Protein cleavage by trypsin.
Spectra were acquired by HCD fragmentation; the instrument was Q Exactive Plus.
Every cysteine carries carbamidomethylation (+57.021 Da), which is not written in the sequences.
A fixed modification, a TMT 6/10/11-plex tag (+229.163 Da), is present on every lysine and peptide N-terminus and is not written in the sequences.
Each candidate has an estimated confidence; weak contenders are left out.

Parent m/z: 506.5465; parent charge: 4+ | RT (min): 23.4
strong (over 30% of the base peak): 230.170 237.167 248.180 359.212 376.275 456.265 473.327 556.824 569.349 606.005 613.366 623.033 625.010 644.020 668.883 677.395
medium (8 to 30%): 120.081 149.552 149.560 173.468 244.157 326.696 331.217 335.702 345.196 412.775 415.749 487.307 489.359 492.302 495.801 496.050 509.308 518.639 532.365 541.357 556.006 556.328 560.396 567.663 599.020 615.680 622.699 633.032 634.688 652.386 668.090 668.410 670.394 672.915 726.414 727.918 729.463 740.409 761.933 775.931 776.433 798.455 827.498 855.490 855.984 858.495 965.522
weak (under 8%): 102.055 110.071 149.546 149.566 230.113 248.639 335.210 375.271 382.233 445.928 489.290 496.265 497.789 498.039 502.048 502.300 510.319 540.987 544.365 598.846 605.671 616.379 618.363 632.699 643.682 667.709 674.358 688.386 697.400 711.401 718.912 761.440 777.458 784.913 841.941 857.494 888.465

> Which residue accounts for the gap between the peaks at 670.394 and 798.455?
Gap 128.061: glutamine (Q), residue mass 128.059.

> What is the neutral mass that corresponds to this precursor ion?
2022.157 Da, obtained as 4 × (m/z − 1.00728).

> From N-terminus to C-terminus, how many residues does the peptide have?
Residue count: 13.

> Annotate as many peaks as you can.
376.275 y1 +K, 473.327 y2 +P, 237.167 y2^2, 544.365 y3 +A, 827.498 y5 +PW, 492.302 y6^2 +R, 556.824 y7^2 +E, 613.366 y8^2 +I, 677.395 y9^2 +Q, 727.918 y10^2 +T, 359.212 b1 +E, 456.265 b2 +P, 569.349 b3 +L, 670.394 b4 +T, 798.455 b5 +Q, 598.846 b8^2 +IER, 740.409 b10^2 +PW, 775.931 b11^2 +A, 668.883 y9-NH3^2, 718.912 y10-H2O^2, 652.386 b4-H2O, 331.217 a1, 541.357 a3, 502.048 precursor-H2O^4, 230.113 internal-TQ, 102.055 imm(E), 230.170 cleaved tag, 502.300 precursor-H2O^4+i, 776.433 b11^2+i

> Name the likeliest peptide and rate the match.
EPLTQIERPWAPK
Posterior probability: 99%

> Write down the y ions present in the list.
y1, y2, y3, y5, y6, y7, y8, y9 and y10.

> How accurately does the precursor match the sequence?
theoretical_mz=506.5490; error=-4.9 ppm.

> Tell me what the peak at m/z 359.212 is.
The signal at m/z 359.212 corresponds to b1, namely the first residue (E), charge 1+.